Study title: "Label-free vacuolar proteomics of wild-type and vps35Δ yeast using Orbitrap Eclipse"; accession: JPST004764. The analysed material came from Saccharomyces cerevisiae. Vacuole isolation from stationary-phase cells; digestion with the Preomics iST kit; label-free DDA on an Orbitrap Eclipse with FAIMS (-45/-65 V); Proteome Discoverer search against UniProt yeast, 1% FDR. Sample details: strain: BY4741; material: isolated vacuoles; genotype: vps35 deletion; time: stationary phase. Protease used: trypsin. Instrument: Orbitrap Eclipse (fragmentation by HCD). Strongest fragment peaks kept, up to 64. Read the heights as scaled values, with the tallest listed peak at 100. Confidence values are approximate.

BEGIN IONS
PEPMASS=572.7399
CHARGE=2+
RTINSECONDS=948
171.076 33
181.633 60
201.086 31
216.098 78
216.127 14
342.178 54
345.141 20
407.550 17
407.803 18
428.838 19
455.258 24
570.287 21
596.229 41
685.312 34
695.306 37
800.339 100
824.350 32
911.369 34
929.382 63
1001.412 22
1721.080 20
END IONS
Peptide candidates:
  SGAEDDDIHVS, high, 99%
Modified residues: none
Elemental formula: C45H69N13O22
Intensity explained: 59%
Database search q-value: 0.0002
Order taken from the database: S1-A3, H9-S11
Peaks accounted for: 342.178 (y3), 455.258 (y4), 570.287 (y5), 685.312 (y6), 800.339 (y7), 929.382 (y8), 216.098 (b3), 345.141 (b4), 911.369 (y8-H2O), 201.086 (int. AE)